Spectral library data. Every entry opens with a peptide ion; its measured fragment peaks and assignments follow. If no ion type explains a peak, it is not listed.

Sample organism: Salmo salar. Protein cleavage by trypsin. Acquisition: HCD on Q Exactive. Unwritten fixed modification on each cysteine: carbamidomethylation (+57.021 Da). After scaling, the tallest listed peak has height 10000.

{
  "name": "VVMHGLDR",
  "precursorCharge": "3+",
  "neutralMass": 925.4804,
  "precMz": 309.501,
  "mz_array": [104.053,110.072,112.087,143.118,158.091,167.093,171.113,171.149,175.119,195.088,199.144,203.121,231.117,241.112,269.107,273.119,286.140,290.148,299.159,326.128,355.673,356.168,364.679,368.175,403.230,414.213,423.198,443.225,460.251,579.299,580.283,597.310,728.349],
  "intensity_array": [939,6177,402,275,406,144,213,2131,4150,832,258,2026,183,596,1945,657,102,508,10000,152,163,149,1196,364,562,314,518,329,6929,137,181,3188,461],
  "assignment": ["imm. M","imm. H","imm. R-NH3","int. GL-CO","y(1)-NH3","int. HG-CO","int. GL","a(2)","y(1)","int. HG","b(2)","int. VM-CO","int. VM","int. MH-CO","int. MH","y(2)-NH3","int. GLD","y(2)","y(5)++","int. MHG","y(6)-H2O++","y(6)-NH3++","y(6)++","int. VMH","y(3)","y(7)++","int. HGLD","y(4)-NH3","y(4)","y(5)-H2O","y(5)-NH3","y(5)","y(6)"]
}
Match confidence: confident, 99%

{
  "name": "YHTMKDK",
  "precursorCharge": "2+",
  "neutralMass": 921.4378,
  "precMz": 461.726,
  "mz_array": [101.108,110.072,129.103,130.087,136.076,147.113,244.131,262.140,273.135,301.130,371.189,372.225,380.195,390.236,402.180,452.721,476.217,521.279,604.312,622.324],
  "intensity_array": [489,5499,9060,2683,3802,3903,1237,2511,2149,10000,5173,897,3318,965,863,1322,1412,1158,747,5845],
  "assignment": ["imm. K","imm. H","y(1)-H2O","y(1)-NH3","imm. Y","y(1)","y(2)-H2O","y(2)","a(2)","b(2)","y(6)-H2O++","y(3)-H2O","y(6)++","y(3)","b(3)","p-H2O++","int. TMKD","y(4)","y(5)-H2O","y(5)"]
}
Match confidence: confident, 99%